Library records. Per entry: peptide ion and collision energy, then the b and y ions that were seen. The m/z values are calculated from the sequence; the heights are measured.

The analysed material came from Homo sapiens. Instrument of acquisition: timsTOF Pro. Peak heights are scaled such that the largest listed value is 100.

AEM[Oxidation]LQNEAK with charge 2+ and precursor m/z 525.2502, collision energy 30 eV
348.122 83 b3
461.235 14 y4
589.265 62 b5
589.294 79 y5
702.378 100 y6
832.351 55 b7
849.413 61 y7
978.456 52 y8

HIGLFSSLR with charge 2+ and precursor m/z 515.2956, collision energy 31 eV
251.150 61 b2
462.267 33 y4
609.336 31 y5
722.420 83 y6
779.441 100 y7
892.525 59 y8

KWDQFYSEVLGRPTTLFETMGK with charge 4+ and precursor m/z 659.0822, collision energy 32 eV
204.134 40 y2
335.175 39 y3
353.171 47 b5^2
430.208 35 b3
436.222 31 y4
558.267 39 b4
565.265 40 y5
669.348 45 y12^2
677.327 40 b11^2
705.336 35 b5
712.333 32 y6
725.890 27 y13^2
775.424 23 y14^2
825.417 20 y7
839.945 32 y15^2
868.399 41 b6
883.461 47 y16^2
955.431 11 b7
961.494 28 b16^2
964.993 26 y17^2
1084.473 30 b8
1183.542 100 b9

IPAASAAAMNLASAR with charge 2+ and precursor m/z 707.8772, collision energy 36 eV
282.181 61 b3
333.188 97 y3
353.218 75 b4
404.225 69 y4
440.250 88 b5
511.287 77 b6
517.309 93 y5
582.325 58 b7
631.352 66 y6
653.362 99 b8
762.393 74 y7
784.402 100 b9
833.430 50 y8
904.467 80 y9
975.504 79 y10
1062.536 30 y11
1133.573 41 y12
1204.610 20 y13
1301.663 66 y14

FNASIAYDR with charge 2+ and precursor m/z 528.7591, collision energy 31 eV
262.119 28 b2
290.146 17 y2
333.156 23 b3
420.188 19 b4
453.209 14 y3
524.246 46 y4
637.330 56 y5
724.362 100 y6
795.400 98 y7
909.442 52 y8

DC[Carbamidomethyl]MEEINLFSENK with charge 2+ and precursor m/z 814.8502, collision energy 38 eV
276.065 28 b2
407.105 100 b3
477.230 62 y4
536.148 47 b4
624.299 70 y5
665.191 46 b5
737.383 15 y6
778.275 47 b6
851.426 45 y7
892.318 20 b7
964.510 34 y8
1093.552 43 y9
1152.470 27 b9
1222.595 35 y10
1353.635 40 y11

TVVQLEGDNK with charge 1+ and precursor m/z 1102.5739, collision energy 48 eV
428.250 87 b4
562.247 14 y5
675.331 100 y6
803.389 92 y7
842.425 55 b8
902.458 50 y8

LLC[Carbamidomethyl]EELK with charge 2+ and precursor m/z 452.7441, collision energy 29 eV
389.239 24 y3
518.282 45 y4
645.291 21 b5
678.313 100 y5
791.397 18 y6

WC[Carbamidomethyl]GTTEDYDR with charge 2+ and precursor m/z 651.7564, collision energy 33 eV
453.209 73 y3
568.236 67 y4
697.279 33 y5
798.326 100 y6
899.374 51 y7
956.396 56 y8
1116.426 61 y9

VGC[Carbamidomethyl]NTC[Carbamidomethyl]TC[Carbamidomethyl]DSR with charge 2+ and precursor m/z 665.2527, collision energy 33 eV
317.128 100 b3
377.178 69 y3
537.209 89 y4
638.256 89 y5
798.287 60 y6
899.335 55 y7
1013.378 64 y8
1173.408 75 y9
1230.430 36 y10

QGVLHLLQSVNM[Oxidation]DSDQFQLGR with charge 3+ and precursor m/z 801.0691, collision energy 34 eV
232.140 100 y2
345.224 96 y3
473.283 82 y4
488.782 60 b9^2
533.252 56 y9^2
535.299 34 b5
595.338 79 b11^2
606.769 66 y10^2
620.352 35 y5
663.791 49 y11^2
668.856 60 b12^2
713.325 67 y12^2
748.410 61 y6
756.841 58 y13^2
761.467 31 b7
769.885 56 b14^2
820.870 99 y14^2
863.437 73 y7
889.525 23 b8
950.469 36 y8
1065.496 23 y9
1075.626 31 b10
1189.669 28 b11
1212.531 73 y10
1326.574 37 y11

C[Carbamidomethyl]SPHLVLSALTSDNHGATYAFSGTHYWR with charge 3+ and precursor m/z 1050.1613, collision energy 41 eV
482.182 34 b4
595.266 73 b5
807.418 92 b7
884.403 77 y15^2
965.487 79 b9
985.432 59 y17^2
1048.497 95 b20^2
1053.490 30 y8
1124.527 64 y9
1165.547 32 b22^2
1171.533 80 y21^2
1228.075 100 y22^2
1402.681 62 y25^2